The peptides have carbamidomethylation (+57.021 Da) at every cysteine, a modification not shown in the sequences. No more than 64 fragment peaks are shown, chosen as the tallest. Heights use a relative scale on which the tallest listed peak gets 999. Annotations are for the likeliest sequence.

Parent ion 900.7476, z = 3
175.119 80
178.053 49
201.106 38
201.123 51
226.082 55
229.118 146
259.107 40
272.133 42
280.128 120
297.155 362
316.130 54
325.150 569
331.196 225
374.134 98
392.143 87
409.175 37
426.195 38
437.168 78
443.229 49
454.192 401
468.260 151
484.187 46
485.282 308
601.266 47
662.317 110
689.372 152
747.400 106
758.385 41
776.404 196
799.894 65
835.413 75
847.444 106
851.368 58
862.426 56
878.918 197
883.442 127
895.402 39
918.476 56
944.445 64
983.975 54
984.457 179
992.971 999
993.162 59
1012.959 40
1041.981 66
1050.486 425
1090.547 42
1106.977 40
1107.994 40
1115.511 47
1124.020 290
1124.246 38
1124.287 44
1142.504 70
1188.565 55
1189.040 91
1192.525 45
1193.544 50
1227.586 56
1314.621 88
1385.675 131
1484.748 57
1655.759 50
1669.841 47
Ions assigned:
| m/z | ion |
|---|---|
| 331.196 | y3 +PSK |
| 747.400 | y7 |
| 862.426 | y8 +D |
| 1090.547 | y10 +EV |
| 1227.586 | y11 +H |
| 1314.621 | y12 +S |
| 1385.675 | y13 +A |
| 1484.748 | y14 +V |
| 799.894 | y15++ +N |
| 1669.841 | y16 +A |
| 835.413 | y16++ |
| 878.918 | y17++ +S |
| 944.445 | y18++ +M |
| 992.971 | y19++ +P |
| 1050.486 | y20++ +D |
| 1124.020 | y21++ +F |
| 1188.565 | y22++ +E |
| 226.082 | b2 +(pyro)-QN |
| 325.150 | b3 +V |
| 454.192 | b4 +E |
| 601.266 | b5 +F |
| 983.975 | y19-H2O++ |
| 984.457 | y19-NH3++ |
| 1041.981 | y20-NH3++ |
| 1115.511 | y21-NH3++ |
| 437.168 | b4-NH3 |
| 297.155 | a3 |
| 426.195 | a4 |
| 201.123 | VE-CO internal |
| 229.118 | VE internal |
| 316.130 | PMS internal |
| 374.134 | EFD-H2O internal |
| 392.143 | EFD internal |
ID: (pyro)-QNVEFDPMSANVASHEVDSSNKPSK (99%)
Mods: cyclisation to pyroglutamate on the N-terminus | Formula: C113H174N32O43S | Explained intensity: 69% | Backbone bonds with an ion: 17 of 24 | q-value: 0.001

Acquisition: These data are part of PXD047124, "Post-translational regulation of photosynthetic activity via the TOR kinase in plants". This one is from Nicotiana benthamiana. Proteolysis: trypsin. Precursors were fragmented using HCD; instrument: Q Exactive.